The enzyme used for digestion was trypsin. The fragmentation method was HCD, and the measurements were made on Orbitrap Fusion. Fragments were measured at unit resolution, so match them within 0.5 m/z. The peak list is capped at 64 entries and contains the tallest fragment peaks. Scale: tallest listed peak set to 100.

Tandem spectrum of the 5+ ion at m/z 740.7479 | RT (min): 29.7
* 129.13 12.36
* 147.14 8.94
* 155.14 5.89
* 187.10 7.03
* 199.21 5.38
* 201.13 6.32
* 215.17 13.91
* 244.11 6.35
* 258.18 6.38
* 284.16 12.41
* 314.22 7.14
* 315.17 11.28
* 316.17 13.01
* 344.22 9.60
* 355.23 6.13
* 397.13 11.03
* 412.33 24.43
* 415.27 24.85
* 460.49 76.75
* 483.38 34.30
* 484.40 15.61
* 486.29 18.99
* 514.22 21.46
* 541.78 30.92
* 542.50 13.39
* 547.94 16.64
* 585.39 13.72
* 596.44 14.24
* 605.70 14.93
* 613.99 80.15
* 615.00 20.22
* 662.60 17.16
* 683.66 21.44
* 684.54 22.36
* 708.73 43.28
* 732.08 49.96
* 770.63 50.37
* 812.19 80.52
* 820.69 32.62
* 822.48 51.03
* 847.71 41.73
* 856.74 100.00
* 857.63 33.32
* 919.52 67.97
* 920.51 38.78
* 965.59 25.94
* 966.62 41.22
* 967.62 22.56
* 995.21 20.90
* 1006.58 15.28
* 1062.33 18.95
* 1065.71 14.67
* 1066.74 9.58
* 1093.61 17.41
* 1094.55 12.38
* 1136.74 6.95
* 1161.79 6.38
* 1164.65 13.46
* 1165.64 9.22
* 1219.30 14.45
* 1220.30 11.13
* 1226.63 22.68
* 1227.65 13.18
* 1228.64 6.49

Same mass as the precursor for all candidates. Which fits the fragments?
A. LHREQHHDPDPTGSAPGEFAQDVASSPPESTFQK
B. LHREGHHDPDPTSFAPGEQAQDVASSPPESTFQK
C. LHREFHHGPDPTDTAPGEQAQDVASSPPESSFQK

C. Match counts for b and y ions: 4 for A, 4 for B and 23 for C.

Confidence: 0.99
Interpreted peaks: 856.74 b15(2+); 613.99 b10(2+); 460.49 y8(2+); 919.52 y8; 822.48 y7; 770.63 b13(2+); 732.08 b20(3+); 708.73 b19(3+); 920.51 y8 13C; 1226.63 b10; 995.21 y19(2+); 1062.33 b19(2+); 1093.61 y10; 662.60 b11(2+); 1006.58 y9; 1219.30 b22(2+); 596.44 y5; 1164.65 y11; 1227.65 b10 13C; 129.13 y1-H2O; 1165.64 y11 13C; 147.14 y1; 1161.79 b21(2+); 258.18 y2-NH3